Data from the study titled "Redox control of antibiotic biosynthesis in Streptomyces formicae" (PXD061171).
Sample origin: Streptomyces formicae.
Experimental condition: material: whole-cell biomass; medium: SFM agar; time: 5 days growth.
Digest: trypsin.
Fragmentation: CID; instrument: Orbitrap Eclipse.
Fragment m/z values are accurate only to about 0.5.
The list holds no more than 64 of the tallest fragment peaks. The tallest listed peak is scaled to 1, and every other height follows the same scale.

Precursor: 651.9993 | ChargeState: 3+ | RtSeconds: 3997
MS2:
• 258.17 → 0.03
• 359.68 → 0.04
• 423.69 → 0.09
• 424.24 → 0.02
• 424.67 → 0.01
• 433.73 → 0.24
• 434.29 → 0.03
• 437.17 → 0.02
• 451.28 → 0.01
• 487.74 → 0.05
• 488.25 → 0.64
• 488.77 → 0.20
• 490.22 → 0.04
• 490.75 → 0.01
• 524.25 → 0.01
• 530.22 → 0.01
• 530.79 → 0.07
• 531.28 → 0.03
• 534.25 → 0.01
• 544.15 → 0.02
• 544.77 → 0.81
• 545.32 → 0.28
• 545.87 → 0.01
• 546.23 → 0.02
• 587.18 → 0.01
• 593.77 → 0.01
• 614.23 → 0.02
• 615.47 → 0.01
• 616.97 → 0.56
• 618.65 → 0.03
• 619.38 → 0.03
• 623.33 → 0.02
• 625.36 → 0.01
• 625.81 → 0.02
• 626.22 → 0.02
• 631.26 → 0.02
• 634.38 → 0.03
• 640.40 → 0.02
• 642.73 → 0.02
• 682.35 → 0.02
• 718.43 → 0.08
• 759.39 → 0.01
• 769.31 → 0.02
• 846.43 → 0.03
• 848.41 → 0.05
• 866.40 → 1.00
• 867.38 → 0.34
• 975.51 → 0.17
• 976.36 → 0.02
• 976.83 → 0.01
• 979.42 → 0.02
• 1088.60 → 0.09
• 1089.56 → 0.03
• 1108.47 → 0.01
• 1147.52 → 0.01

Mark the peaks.
y7 (769.31); y8 +P (866.40); y8++ (433.73); y9++ +I (490.22); y11++ +QE (618.65); b4 (718.43); b4++ (359.68); b5 +Q (846.43); b5++ (423.69); b6 +E (975.51); b6++ (488.25); b7 +I (1088.60); b7++ (544.77); y8-H2O (848.41); a3 (619.38); y8 isotope (867.38); b6 isotope (976.36); b7 isotope (1089.56)

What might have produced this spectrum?
(+304.21)-DNLAQEIPSGTSFDR (near certain, 99%)